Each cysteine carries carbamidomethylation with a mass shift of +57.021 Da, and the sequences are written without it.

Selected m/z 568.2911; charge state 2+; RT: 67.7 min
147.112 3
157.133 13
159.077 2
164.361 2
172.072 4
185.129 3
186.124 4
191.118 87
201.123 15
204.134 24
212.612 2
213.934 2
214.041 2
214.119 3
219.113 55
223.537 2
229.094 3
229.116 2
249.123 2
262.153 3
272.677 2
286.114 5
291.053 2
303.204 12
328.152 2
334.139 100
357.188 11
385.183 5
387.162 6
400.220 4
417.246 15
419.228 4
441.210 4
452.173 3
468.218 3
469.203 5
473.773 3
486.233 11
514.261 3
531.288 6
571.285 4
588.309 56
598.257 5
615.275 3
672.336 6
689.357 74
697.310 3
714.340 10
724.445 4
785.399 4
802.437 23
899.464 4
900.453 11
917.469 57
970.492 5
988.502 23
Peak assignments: {"147.112": "y1", "204.134": "y2", "303.204": "y3", "417.246": "y4", "531.288": "y5", "588.309": "y6", "689.357": "y7", "802.437": "y8", "917.469": "y9", "988.502": "y10", "219.113": "b2", "334.139": "b3", "186.124": "y2-H2O", "400.220": "y4-NH3", "514.261": "y5-NH3", "571.285": "y6-NH3", "672.336": "y7-NH3", "899.464": "y9-H2O", "970.492": "y10-H2O", "191.118": "a2", "159.077": "int(TG)", "172.072": "int(GN)", "201.123": "int(DL-CO)", "214.119": "int(NV)", "229.094": "int(NN)", "229.116": "int(DL)", "286.114": "int(GNN)", "385.183": "int(GNNV)", "387.162": "int(TGNN)"}
Hits:
  FADLTGNNVGK [near certain]
Modifications: none
Elemental formula: C49H78N14O17
Precursor error: +0.6 ppm
Share of listed intensity explained: 83%
Bond coverage: 10 of 10
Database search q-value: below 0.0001
Protein's organism: Bdellovibrio bacteriovorus
Neutral mass: 1134.568 Da

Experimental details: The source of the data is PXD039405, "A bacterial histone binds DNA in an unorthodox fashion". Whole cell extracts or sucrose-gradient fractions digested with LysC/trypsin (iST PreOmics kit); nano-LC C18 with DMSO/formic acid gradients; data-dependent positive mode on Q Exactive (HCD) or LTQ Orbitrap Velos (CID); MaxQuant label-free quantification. The sample: organism: Bdellovibrio bacteriovorus; material: cells; extract: whole cell extract; method: Q Exactive, HCD, 120 min gradient. The peptides come from proteins digested with trypsin. Fragmentation mode: HCD.